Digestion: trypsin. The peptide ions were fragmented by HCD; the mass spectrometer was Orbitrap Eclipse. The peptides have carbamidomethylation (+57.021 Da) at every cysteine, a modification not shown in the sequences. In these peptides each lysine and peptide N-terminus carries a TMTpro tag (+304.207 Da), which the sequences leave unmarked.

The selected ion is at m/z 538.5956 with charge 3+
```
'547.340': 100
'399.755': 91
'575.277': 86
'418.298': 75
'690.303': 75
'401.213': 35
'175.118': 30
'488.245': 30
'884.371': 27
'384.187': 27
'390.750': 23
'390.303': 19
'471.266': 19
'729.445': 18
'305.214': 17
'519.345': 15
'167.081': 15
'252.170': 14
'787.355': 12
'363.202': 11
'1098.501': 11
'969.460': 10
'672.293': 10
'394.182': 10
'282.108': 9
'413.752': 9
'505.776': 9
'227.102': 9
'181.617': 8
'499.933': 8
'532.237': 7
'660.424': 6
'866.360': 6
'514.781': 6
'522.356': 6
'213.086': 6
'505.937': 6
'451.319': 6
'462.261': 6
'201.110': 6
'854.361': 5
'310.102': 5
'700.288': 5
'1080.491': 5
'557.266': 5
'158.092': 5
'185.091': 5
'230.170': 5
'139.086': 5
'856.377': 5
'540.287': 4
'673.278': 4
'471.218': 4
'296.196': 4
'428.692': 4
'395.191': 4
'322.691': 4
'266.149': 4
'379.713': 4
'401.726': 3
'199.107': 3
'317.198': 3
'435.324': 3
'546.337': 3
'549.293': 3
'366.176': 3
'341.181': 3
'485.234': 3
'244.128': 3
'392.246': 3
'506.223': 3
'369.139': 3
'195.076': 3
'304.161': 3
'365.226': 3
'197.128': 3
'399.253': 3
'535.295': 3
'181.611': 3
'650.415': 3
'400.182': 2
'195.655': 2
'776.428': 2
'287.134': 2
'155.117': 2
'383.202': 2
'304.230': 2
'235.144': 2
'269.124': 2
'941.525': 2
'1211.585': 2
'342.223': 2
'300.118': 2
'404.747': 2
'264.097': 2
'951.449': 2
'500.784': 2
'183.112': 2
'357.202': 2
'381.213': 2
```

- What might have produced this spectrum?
  #1 LEIS[Phospho]PDSSPER (99%)

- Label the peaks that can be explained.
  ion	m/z
y1	175.118
y2	304.161
y3	401.213
y3++	201.110
y4	488.245
y5	575.277
y6	690.303
y7	787.355
y7++	394.182
b1	418.298
b2	547.340
b3	660.424
y1-NH3	158.092
y2-NH3	287.134
y3-H2O	383.202
y3-NH3	384.187
y4-NH3	471.218
y5-H2O	557.266
y6-H2O	672.293
y6-NH3	673.278
y8-H3PO4	856.377
y8-H3PO4++	428.692
y9-H3PO4	969.460
y9-H3PO4++	485.234
y10-H3PO4	1098.501
b4-H3PO4	729.445
b6-H3PO4	941.525
a1	390.303
a2	519.345
p-H3PO4+++	505.937
int. SP-H2O	167.081
int. SP	185.091
int. PE-CO	199.107
int. PD	213.086
int. PE	227.102
int. PDS-H2O	282.108
int. PDS	300.118
whole tag	305.214